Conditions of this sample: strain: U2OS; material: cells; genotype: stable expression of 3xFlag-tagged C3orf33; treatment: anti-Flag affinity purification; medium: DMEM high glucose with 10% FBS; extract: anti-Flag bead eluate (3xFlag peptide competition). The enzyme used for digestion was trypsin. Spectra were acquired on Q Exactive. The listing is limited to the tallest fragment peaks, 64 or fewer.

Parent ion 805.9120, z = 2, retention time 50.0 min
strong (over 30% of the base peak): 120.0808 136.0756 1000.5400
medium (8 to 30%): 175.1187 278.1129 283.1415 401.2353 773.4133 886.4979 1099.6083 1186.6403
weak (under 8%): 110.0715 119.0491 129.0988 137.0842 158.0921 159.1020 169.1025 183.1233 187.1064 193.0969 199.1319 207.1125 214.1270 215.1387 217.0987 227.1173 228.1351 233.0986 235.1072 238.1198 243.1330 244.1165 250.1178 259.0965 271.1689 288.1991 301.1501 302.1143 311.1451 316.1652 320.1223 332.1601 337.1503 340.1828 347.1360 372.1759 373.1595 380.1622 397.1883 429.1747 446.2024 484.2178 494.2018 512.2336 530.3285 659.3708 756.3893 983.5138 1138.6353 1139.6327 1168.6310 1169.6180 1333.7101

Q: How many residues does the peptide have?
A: 14 residues in total.

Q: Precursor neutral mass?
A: Multiplying (m/z − 1.00728) by 2 gives a neutral mass of 1609.809 Da.

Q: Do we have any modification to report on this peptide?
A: No.

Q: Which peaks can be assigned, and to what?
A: 136.08 is imm. Y, 1000.54 is y8, 120.08 is imm. F, 1186.64 is y10, 278.11 is b3, 773.41 is y6, 1099.61 is y9, 175.12 is y1, 886.50 is y7, 283.14 is int. SVN-H2O, 288.20 is y2, 243.13 is int. EI, 530.33 is y4, 983.51 is y8-NH3, 659.37 is y5, 1333.71 is y11, 235.11 is int. FS, 372.18 is int. EEI, 215.14 is int. EI-CO, 217.10 is int. FS-H2O, 756.39 is y6-NH3, 207.11 is int. FS-CO, 228.14 is int. NL, 250.12 is a3, 1169.62 is y10-NH3, 187.11 is int. SV, 494.20 is b5-H2O, 301.15 is int. SVN, 158.09 is y1-NH3, 1168.63 is y10-H2O

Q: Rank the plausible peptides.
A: GGYFSVNLNEEILR
Est. probability: 99%

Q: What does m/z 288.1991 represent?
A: The ion at m/z 288.1991 is y2, corresponding to the last 2 residues (LR), charge 1+.

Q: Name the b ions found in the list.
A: b3.

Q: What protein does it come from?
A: Protein C3orf33 (C3orf33, Q6P1S2), residues 162 to 175.

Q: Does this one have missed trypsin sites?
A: Zero missed sites.